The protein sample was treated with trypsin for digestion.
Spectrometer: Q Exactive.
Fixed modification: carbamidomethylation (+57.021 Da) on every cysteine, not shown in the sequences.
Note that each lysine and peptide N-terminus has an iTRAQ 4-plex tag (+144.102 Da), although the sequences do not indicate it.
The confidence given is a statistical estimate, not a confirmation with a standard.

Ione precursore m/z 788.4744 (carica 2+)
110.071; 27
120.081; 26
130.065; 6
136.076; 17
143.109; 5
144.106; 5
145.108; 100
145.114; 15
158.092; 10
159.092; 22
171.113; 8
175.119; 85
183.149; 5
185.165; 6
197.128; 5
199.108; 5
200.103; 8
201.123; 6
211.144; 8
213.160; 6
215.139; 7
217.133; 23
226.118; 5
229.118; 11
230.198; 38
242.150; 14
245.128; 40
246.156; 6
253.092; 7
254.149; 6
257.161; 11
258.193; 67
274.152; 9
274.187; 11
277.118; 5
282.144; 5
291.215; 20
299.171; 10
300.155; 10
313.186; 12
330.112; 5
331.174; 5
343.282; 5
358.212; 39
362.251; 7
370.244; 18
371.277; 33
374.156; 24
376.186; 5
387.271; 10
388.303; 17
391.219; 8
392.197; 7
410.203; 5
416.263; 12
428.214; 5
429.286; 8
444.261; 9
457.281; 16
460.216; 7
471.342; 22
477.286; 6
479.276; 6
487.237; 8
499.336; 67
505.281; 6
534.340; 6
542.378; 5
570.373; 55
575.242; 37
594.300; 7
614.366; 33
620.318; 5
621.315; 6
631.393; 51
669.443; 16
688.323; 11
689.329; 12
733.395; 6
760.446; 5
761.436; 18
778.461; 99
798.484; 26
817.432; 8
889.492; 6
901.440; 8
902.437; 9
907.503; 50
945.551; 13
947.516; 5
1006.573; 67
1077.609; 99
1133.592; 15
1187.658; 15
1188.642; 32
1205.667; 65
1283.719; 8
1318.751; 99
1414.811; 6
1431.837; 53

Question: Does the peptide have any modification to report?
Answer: No, none to report.

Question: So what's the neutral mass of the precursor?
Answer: The neutral mass is 1574.934 Da, from (m/z − 1.00728) × 2.

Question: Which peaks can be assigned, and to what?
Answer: tag ion 145.108, y_11 1318.751, y_6 778.461, y_9 1077.609, y_1 175.119, b_1 258.193, b_3 499.336, y_8 1006.573, y_10 1205.667, b_4 570.373, y_5 631.393, y_7 907.503, FP internal 245.128, PFL internal 358.212, a_1 230.198, b_2 371.277, y_5-NH3 614.366, y_10-NH3 1188.642, b_6 798.484, F immonium 120.081, FP-CO internal 217.133, a_3 471.342, y_3-NH3 370.244, y_6-NH3 761.436, PFLV internal 457.281, b_5 669.443, y_10-H2O 1187.658, LQ internal 242.150, b_7 945.551, LQA internal 313.186, y_2-NH3 257.161, y_2 274.187, VE internal 229.118, AVE internal 300.155, y_1-NH3 158.092, QAV internal 299.171, y_3 387.271, QA internal 200.103, AV internal 171.113, FPF internal 392.197, y_4 534.340, LV internal 213.160, VE-CO internal 201.123, LV-CO internal 185.165, y_7-H2O 889.492, FPFL internal 505.281, AVE-H2O internal 282.144, a_4 542.378, VEF internal 376.186, a_2 343.282, EF internal 277.118, QAVE internal 428.214

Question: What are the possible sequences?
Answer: ILQAVEFPFLVR
Probability: 99%

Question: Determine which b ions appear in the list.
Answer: b1, b2, b3, b4, b5, b6 and b7.

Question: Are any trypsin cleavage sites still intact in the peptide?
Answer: There are none.